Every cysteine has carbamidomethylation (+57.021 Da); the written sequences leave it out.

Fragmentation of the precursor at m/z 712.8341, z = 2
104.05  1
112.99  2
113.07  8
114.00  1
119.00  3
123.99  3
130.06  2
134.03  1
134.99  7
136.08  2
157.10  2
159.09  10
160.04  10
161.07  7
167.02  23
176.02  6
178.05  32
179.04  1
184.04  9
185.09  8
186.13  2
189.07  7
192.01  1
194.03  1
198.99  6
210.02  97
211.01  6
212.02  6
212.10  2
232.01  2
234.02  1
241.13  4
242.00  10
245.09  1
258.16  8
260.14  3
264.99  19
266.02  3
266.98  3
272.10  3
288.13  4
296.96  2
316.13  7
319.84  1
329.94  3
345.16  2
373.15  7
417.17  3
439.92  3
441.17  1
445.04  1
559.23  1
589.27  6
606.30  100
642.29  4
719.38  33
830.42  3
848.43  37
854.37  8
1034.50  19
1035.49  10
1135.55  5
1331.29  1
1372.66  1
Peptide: GMTTWELPGGYGR, probability 99%
PTMs: none
Formula: C63H93N17O19S
Theoretical neutral mass: 1423.6554 Da
Mass error: -1.3 ppm
Intensity explained: 44%
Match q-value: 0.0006
Protein: Membrane-bound transcription factor site-1 protease (MBTPS1, Q14703)
Stretches of unproven order: G1-M2, P8-R13
Labelled peaks: 606.30 is y6, 719.38 is y7, 848.43 is y8, 1034.50 is y9, 1135.55 is y10, 189.07 is b2, 589.27 is y6-NH3, 272.10 is b3-H2O, 373.15 is b4-H2O, 559.23 is b5-H2O, 161.07 is a2, 212.10 is int(PGG), 260.14 is int(TW-CO), 288.13 is int(TW), 316.13 is int(WE), 417.17 is int(TWE), 104.05 is M immonium, 136.08 is Y immonium, 159.09 is W immonium

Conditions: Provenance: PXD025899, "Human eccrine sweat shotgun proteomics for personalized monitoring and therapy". Sample species: Homo sapiens. Sample conditions: material: eccrine sweat; clinical group: healthy. Proteolysis was carried out with trypsin. Measurements were performed with Q Exactive Plus as the instrument. The software merged each recognised isotope cluster into one peak at charge 1.